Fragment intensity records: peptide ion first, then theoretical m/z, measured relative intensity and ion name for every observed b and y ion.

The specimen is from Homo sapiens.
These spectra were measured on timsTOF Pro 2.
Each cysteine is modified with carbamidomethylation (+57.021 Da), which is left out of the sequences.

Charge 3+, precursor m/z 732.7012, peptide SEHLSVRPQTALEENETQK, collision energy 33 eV
(275.17, 35) <y2+>
(354.14, 100) <b3+>
(376.22, 31) <y3+>
(405.22, 48) <b7++>
(467.22, 21) <b4+>
(505.26, 28) <y4+>
(517.77, 11) <b9++>
(554.26, 9) <b5+>
(603.81, 48) <b11++>
(619.30, 17) <y5+>
(653.33, 17) <b6+>
(660.36, 40) <b12++>
(694.34, 33) <y12++>
(724.88, 18) <b13++>
(748.35, 19) <y6+>
(772.39, 41) <y13++>
(789.40, 55) <b14++>
(809.43, 8) <b7+>
(846.42, 41) <b15++>
(865.44, 54) <y15++>
(877.39, 42) <y7+>
(921.98, 87) <y16++>
(990.47, 8) <y8+>
(990.51, 18) <y17++>
(1061.51, 8) <y9+>
(1162.56, 8) <y10+>

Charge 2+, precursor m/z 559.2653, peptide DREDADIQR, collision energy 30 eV
(272.14, 11) <b2+>
(303.18, 35) <y2+>
(401.18, 28) <b3+>
(416.26, 100) <y3+>
(516.20, 54) <b4+>
(531.29, 34) <y4+>
(587.24, 38) <b5+>
(602.33, 38) <y5+>
(702.27, 72) <b6+>
(717.35, 57) <y6+>
(815.35, 43) <b7+>
(846.40, 38) <y7+>
(943.41, 21) <b8+>

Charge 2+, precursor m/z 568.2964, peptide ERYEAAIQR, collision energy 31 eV
(286.15, 21) <b2+>
(303.18, 59) <y2+>
(416.26, 34) <y3+>
(487.30, 100) <y4+>
(558.34, 61) <y5+>
(578.26, 41) <b4+>
(649.29, 35) <b5+>
(687.38, 34) <y6+>
(720.33, 42) <b6+>
(833.42, 15) <b7+>
(850.44, 65) <y7+>

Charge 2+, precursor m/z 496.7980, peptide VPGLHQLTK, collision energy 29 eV
(248.16, 19) <y2+>
(361.24, 22) <y3+>
(367.23, 12) <b4+>
(489.30, 54) <y4+>
(504.29, 12) <b5+>
(626.36, 36) <y5+>
(632.35, 52) <b6+>
(739.45, 65) <y6+>
(745.44, 24) <b7+>
(796.47, 100) <y7+>
(846.48, 22) <b8+>
(893.52, 33) <y8+>

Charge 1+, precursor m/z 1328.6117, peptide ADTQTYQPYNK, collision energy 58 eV
(288.12, 19) <b3+>
(416.18, 16) <b4+>
(424.22, 47) <y3+>
(517.23, 14) <b5+>
(521.27, 100) <y4+>
(649.33, 29) <y5+>
(680.29, 7) <b6+>
(808.35, 15) <b7+>
(812.39, 30) <y6+>
(905.40, 16) <b8+>
(913.44, 7) <y7+>
(1068.46, 28) <b9+>
(1142.55, 21) <y9+>
(1182.51, 16) <b10+>

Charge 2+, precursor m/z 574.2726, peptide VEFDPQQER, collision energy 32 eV
(229.12, 14) <b2+>
(304.16, 23) <y2+>
(432.22, 13) <y3+>
(491.21, 5) <b4+>
(560.28, 25) <y4+>
(588.27, 16) <b5+>
(657.33, 100) <y5+>
(772.36, 27) <y6+>
(844.38, 19) <b7+>
(919.43, 41) <y7+>
(1048.47, 24) <y8+>

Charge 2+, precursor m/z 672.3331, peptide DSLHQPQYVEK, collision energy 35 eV
(276.16, 40) <y2+>
(375.22, 100) <y3+>
(453.21, 51) <b4+>
(538.29, 29) <y4+>
(581.27, 33) <b5+>
(763.40, 47) <y6+>
(806.38, 40) <b7+>
(891.46, 36) <y7+>
(969.44, 18) <b8+>
(1028.52, 68) <y8+>
(1068.51, 46) <b9+>
(1197.55, 20) <b10+>

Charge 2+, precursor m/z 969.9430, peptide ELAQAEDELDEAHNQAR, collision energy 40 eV
(442.23, 100) <b4+>
(513.27, 88) <b5+>
(625.32, 72) <y5+>
(696.35, 55) <y6+>
(757.34, 38) <b7+>
(825.40, 31) <y7+>
(886.38, 71) <b8+>
(940.42, 15) <y8+>

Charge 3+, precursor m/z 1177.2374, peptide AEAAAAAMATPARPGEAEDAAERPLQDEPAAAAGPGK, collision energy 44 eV
(343.16, 69) <b4+>
(414.20, 49) <b5+>
(429.25, 22) <y5+>
(485.24, 100) <b6+>
(571.32, 89) <y7+>
(758.35, 89) <b9+>
(874.95, 64) <y18++>

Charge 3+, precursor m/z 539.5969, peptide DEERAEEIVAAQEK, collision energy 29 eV
(276.16, 48) <y2+>
(374.12, 25) <b3+>
(404.21, 31) <y3+>
(430.18, 43) <b7++>
(475.25, 60) <y4+>
(530.22, 31) <b4+>
(546.29, 100) <y5+>
(601.26, 37) <b5+>
(607.29, 9) <b11++>
(645.36, 52) <y6+>
(686.86, 33) <y12++>
(730.30, 50) <b6+>
(758.44, 19) <y7+>
(859.34, 51) <b7+>
(887.48, 32) <y8+>
(972.43, 16) <b8+>
(1087.56, 18) <y10+>

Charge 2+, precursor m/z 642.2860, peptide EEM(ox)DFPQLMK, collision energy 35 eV
(259.09, 20) <b2+>
(278.15, 27) <y2+>
(391.24, 45) <y3+>
(406.13, 21) <b3+>
(519.30, 14) <y4+>
(521.15, 26) <b4+>
(616.35, 100) <y5+>
(668.22, 8) <b5+>
(763.42, 54) <y6+>
(878.44, 29) <y7+>
(893.33, 6) <b7+>
(1025.48, 7) <y8+>
(1154.52, 26) <y9+>

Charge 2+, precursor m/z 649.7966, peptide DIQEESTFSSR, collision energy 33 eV
(229.12, 41) <b2+>
(262.15, 13) <y2+>
(349.18, 13) <y3+>
(357.18, 74) <b3+>
(486.22, 25) <b4+>
(496.25, 60) <y4+>
(597.30, 55) <y5+>
(615.26, 5) <b5+>
(684.33, 100) <y6+>
(702.29, 6) <b6+>
(813.37, 57) <y7+>
(942.42, 58) <y8+>
(1070.47, 47) <y9+>